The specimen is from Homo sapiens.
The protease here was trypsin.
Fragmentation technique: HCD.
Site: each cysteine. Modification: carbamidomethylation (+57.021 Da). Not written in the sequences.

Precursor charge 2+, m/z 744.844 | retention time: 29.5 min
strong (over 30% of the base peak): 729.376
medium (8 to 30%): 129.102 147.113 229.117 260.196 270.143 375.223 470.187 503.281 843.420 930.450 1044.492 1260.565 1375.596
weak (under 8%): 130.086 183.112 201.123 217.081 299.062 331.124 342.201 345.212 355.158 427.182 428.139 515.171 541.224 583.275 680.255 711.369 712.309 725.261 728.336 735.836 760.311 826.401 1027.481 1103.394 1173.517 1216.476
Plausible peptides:
1. (+42.01)-VSSENSNPEQDLK (prob. 99%)
Modifications: acetylation on the N-terminus | Chemical formula: C60H97N17O27 | Intensity explained: 78% | Backbone bonds with an ion: 9 of 12 | Order taken from the database: V1-S2, S3-E4, P8-E9
Assigned peaks: 129.102: y1-H2O, 130.086: y1-NH3, 147.113: y1, 201.123: a2, 217.081: internal SE, 229.117: b2, 260.196: y2, 331.124: internal SEN, 355.158: internal PEQ, 375.223: y3, 427.182: b4-H2O, 470.187: internal PEQD, 503.281: y4, 541.224: b5-H2O, 583.275: internal PEQDL, 711.369: y6-H2O, 729.376: y6, 735.836: p-H2O++, 760.311: b7, 843.420: y7, 930.450: y8, 1044.492: y9, 1260.565: y11